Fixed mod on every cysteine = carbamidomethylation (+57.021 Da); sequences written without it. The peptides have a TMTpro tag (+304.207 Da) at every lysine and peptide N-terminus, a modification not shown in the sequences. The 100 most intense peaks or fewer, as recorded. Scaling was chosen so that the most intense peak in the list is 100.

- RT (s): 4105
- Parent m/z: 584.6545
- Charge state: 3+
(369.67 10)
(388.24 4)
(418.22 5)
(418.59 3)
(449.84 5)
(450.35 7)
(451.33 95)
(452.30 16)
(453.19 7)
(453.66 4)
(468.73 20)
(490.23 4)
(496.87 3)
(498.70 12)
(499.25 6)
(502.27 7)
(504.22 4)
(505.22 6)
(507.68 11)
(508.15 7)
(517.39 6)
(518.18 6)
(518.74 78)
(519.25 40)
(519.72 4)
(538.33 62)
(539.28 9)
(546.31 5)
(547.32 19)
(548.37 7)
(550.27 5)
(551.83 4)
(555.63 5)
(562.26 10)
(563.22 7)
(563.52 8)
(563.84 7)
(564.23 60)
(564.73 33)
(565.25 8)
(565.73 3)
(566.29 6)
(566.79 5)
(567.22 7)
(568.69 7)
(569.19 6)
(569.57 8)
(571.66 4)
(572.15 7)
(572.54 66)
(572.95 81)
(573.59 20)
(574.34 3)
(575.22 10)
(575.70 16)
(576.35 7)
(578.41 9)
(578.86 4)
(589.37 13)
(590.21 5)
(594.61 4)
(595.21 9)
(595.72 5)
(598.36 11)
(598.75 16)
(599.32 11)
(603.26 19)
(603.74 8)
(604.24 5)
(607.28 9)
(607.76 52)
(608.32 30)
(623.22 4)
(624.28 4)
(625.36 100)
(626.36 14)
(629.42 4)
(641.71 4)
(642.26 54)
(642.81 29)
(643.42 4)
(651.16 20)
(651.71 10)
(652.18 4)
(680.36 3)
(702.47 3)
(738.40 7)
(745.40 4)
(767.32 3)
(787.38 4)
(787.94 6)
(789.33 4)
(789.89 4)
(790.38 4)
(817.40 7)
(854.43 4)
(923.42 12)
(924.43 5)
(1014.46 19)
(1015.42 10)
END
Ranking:
1. IFDSSCISSK	secure, 99%
Modified residues: only the fixed ones
Calculated mass: 1750.9421 Da
Precursor mass error: -0.2 ppm
Share of listed intensity explained: 42%
Observed mass: 1750.942 Da
Fragment annotation: b1 at 418.22, y1 at 451.33, y1 isotope at 452.30, b6-18(2+) at 498.70, b6(2+) at 507.68, y2 at 538.33, y2 isotope at 539.28, b2-18 at 547.32, b2-18 isotope at 548.37, b7(2+) at 564.23, b8-18(2+) at 598.75, b8(2+) at 607.76, y3 at 625.36, y3 isotope at 626.36, b9-18(2+) at 642.26, b9(2+) at 651.16, b3 at 680.36, y4 at 738.40, b4 at 767.32, b5 at 854.43, b6 at 1014.46, b6 isotope at 1015.42

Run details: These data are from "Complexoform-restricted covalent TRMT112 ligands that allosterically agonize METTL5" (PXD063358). The origin of the sample is Homo sapiens. Experimental condition: strain: Ramos; material: cells; extract: streptavidin enrichment of probe-labelled proteins (protein-directed ABPP); method: TMT multiplex, MS3, Orbitrap; multiplexed conditions: DMSO or competitors FWG-1A, FWG-1B, FWG-2A, FWG-2B (50 µM, 3 h) followed by alkyne probes FWG-3A, FWG-3B, FWG-4A, FWG-4B (10 µM, 1 h); fraction: 09. The enzyme used for digestion was trypsin. Precursors were fragmented using CID. Fragment masses are of low resolution, good to about 0.5 m/z.